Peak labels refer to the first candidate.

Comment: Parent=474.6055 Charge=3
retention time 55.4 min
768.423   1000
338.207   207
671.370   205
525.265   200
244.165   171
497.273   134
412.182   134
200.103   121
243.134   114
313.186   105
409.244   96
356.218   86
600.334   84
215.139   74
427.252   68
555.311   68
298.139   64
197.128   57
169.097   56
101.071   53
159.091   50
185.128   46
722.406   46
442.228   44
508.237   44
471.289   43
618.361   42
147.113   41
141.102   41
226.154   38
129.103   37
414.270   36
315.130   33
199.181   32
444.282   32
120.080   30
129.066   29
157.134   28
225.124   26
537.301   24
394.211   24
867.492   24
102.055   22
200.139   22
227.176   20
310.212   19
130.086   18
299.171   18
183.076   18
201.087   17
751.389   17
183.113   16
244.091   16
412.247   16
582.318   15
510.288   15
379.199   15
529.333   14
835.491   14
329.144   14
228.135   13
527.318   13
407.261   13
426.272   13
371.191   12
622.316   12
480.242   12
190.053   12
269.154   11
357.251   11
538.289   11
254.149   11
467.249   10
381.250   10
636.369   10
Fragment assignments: 101.07 -> immonium Q, 102.06 -> a1, 129.10 -> y1-H2O, 130.09 -> y1-NH3, 141.10 -> PA-CO internal, 147.11 -> y1, 157.13 -> LA-CO internal, 169.10 -> PA internal, 183.08 -> AE-H2O internal, 185.13 -> LA internal, 197.13 -> VP internal, 199.18 -> LL-CO internal, 200.10 -> AQ internal, 200.14 -> QV-CO internal, 201.09 -> AE internal, 215.14 -> a2, 225.12 -> b2-H2O, 226.15 -> y2-H2O, 227.18 -> LL internal, 228.14 -> QV internal, 243.13 -> b2, 244.09 -> EN internal, 244.17 -> y2, 298.14 -> PAE internal, 299.17 -> AQV internal, 313.19 -> LAQ internal, 315.13 -> AEN internal, 338.21 -> b3-H2O, 356.22 -> b3, 357.25 -> y3, 409.24 -> b4-H2O, 412.18 -> PAEN internal, 426.27 -> LLAQ internal, 427.25 -> b4, 471.29 -> y4, 525.27 -> PAENL internal, 527.32 -> a5, 537.30 -> b5-H2O, 538.29 -> b5-NH3, 555.31 -> b5, 582.32 -> y5-H2O, 600.33 -> y5, 622.32 -> PAENLP internal, 636.37 -> b6-H2O, 671.37 -> y6, 751.39 -> y7-NH3, 768.42 -> y7, 867.49 -> y8
Peptide candidates:
* ELLAQVPAENLPK [99%]
Modifications: none; Chemical formula: C64H108N16O20; Calculated mass: 1420.7926 Da; Precursor mass error: +1.5 ppm; Bonds covered: 11 of 12; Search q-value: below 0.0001; Protein match: CRAL-TRIO domain-containing protein (SMACR_03703, A0A8S9A4I2); Residues: 248-260; Organism: Sordaria macrospora; Precursor neutral mass: 1420.795 Da

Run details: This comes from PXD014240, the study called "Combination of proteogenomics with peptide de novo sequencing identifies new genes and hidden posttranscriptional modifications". Taxon: Sordaria macrospora. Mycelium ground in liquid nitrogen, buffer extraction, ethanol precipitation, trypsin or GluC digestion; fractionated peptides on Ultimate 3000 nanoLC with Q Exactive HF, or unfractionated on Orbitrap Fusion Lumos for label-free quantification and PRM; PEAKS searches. The protein sample was treated with trypsin for digestion.